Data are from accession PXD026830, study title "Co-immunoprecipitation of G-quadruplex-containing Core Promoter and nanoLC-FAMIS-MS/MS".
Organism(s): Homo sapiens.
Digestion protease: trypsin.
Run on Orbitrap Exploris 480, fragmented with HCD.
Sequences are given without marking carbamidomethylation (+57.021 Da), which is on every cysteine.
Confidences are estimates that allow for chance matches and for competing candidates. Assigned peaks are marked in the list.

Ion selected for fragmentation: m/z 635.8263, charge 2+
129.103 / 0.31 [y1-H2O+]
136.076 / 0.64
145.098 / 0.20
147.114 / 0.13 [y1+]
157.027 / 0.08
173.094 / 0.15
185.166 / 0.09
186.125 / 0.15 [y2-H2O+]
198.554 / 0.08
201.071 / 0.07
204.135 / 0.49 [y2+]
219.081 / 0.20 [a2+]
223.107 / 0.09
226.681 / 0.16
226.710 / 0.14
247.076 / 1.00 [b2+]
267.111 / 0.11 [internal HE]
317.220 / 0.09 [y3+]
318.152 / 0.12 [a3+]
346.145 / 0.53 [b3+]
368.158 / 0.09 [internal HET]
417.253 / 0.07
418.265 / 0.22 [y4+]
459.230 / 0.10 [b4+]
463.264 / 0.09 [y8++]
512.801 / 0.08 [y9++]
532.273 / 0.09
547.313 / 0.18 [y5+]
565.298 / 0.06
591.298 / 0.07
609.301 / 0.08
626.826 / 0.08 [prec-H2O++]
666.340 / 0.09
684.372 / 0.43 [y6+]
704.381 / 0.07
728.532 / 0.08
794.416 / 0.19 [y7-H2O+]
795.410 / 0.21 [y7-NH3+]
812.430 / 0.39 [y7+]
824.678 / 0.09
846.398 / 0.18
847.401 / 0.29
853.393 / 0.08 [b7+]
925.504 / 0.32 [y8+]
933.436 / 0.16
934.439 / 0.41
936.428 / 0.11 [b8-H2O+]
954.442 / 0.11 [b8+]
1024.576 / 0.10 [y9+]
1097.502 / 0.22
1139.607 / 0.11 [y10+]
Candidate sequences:
  MDVIQHETIGK - 99%
Theoretical neutral mass: 1269.6387 Da
Error: -0.5 ppm
Bond coverage: 10 of 10
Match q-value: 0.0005
Species: Homo sapiens
Observed mass: 1269.638 Da
Cleavage: one end was not made by the enzyme
Order not fixed by the main ion series: none